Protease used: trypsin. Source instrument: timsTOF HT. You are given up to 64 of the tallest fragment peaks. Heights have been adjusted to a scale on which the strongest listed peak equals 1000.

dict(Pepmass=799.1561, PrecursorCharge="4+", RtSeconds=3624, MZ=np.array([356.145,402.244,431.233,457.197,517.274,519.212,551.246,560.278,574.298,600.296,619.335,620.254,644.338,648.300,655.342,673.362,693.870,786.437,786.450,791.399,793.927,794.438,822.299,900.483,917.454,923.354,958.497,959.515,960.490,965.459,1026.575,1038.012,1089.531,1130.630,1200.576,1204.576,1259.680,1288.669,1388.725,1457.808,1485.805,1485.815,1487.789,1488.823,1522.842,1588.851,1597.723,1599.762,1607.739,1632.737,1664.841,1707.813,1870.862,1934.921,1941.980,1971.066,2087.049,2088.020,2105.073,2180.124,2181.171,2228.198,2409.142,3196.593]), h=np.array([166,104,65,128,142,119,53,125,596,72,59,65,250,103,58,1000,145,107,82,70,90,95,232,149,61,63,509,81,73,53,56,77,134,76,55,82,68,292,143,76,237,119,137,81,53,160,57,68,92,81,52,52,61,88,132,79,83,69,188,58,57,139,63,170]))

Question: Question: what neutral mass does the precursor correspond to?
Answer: 3192.595 Da; that is (m/z − 1.00728) times 4.

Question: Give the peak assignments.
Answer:
402.244 y3
517.274 y4
574.298 y5
673.362 y6
786.450 y7
958.497 y9
1089.531 y10
1607.739 y14
431.233 b4
560.278 b5
917.454 b8
644.338 b11^2+
693.870 b12^2+
1485.805 b13
793.927 b14^2+
1941.980 b17
2105.073 b18
1204.576 b21^2+
655.342 y6-H2O
2087.049 b18-H2O
2088.020 b18-NH3
1457.808 a13
356.145 internal-PEE
457.197 internal-TPEE
519.212 internal-PEEY

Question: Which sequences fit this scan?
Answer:
#1 AVIM[+15.9949]EPIM[+15.9949]KLEVVTPEEYMGDIVGDLNR	confident, 99%

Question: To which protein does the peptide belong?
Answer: Elongation factor G (fusA, A0A3M7LG00), residues 611 to 638.

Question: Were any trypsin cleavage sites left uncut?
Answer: Missed cleavage count: 1; located after K9.

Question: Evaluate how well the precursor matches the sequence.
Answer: The error is +6.1 ppm, given a calculated m/z of 799.1512.

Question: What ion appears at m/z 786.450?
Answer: The peak at m/z 786.450 belongs to y7, i.e. the last 7 residues (IVGDLNR), charge 1+.